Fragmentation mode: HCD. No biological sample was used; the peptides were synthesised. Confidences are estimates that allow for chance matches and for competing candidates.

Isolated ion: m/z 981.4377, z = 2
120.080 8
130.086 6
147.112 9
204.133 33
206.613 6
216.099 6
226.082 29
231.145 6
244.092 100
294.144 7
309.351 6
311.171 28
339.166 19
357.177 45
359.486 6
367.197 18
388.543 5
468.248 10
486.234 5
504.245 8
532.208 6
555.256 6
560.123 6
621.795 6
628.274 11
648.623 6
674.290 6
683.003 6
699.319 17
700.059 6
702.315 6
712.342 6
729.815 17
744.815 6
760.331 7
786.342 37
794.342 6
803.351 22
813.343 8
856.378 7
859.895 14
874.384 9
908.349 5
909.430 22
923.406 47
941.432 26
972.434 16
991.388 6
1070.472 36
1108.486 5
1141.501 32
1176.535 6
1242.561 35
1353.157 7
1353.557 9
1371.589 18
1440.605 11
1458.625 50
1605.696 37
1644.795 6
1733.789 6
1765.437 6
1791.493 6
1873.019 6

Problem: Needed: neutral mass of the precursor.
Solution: Taking the proton mass 1.00728 off the m/z and then multiplying by 2 gives 1960.861 Da.

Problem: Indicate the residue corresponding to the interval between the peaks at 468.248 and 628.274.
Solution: The separation is 160.026, consistent with cysteine (C) with carbamidomethylation at residue mass 160.031.

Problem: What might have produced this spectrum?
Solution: ENIFSETAFHSAC(cam)TYGK (prob. 99%)

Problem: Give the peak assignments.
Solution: 120.080 (Imm-F), 130.086 (y1-NH3+), 147.112 (y1+), 204.133 (y2+), 216.099 (a2+), 226.082 (b2-H2O+), 244.092 (b2+), 339.166 (b3-H2O+), 357.177 (b3+), 367.197 (y3+), 468.248 (y4+), 486.234 (b4-H2O+), 504.245 (b4+), 628.274 (y5+), 699.319 (y6+), 702.315 (b6-H2O+), 729.815 (y13++), 786.342 (y7+), 794.342 (y14-H2O++), 803.351 (y14++), 859.895 (y15++), 874.384 (b8-H2O+), 923.406 (y8+), 972.434 (prec-H2O++), 1070.472 (y9+), 1141.501 (y10+), 1176.535 (b10+), 1242.561 (y11+), 1371.589 (y12+), 1440.605 (y13-H2O+), 1458.625 (y13+), 1605.696 (y14+)

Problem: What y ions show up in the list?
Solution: y1, y2, y3, y4, y5, y6, y7, y8, y9, y10, y11, y12, y13, y14 and y15.

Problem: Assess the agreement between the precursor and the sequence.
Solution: Compared with the calculated m/z (981.4385), the error amounts to -0.9 ppm.

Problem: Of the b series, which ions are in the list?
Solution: b2, b3, b4 and b10.

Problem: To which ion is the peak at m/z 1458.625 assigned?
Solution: The peak at m/z 1458.625 is assigned to y13+, which represents the last 13 residues (SETAFHSACTYGK), charge 1+.